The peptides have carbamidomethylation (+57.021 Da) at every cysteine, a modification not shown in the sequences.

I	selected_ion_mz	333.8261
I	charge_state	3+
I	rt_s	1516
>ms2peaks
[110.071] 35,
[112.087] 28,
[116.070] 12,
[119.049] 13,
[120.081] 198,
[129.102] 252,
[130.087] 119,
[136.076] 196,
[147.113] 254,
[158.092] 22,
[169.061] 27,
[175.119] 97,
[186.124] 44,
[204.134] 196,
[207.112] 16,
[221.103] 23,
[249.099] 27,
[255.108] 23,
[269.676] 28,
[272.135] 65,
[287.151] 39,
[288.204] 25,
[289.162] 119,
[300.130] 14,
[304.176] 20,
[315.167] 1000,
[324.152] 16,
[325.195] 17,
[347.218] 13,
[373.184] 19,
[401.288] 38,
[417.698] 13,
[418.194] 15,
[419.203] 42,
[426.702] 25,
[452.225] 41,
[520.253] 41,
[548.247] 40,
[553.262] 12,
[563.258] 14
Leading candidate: FRDEYNR
How sure: confident
Calculated mass: 998.4570 Da | Bonds covered: 6 of 6 | Protein match: SUMO-1 activating enzyme (733026, Q1HPK7) | Stretches of unproven order: none
Assigned peaks: 175.119 = y_1 +R | 289.162 = y_2 +N | 452.225 = y_3 +Y | 426.702 = y_6²⁺ +RDE | 304.176 = b_2 +FR | 419.203 = b_3 +D | 548.247 = b_4 +E | 158.092 = y_1-NH3 | 272.135 = y_2-NH3 | 563.258 = y_4-H2O | 417.698 = y_6-H2O²⁺ | 287.151 = b_2-NH3 | 520.253 = a_4 | 112.087 = immonium R-NH3 | 120.081 = immonium F | 136.076 = immonium Y

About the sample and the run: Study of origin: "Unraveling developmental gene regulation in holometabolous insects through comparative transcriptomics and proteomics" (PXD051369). Organism: Bombyx mori. Recorded for this sample: material: whole animal; time: egg, freshly laid (white); stage: egg. For digestion, trypsin was used. Acquired on Orbitrap Exploris 480 with HCD.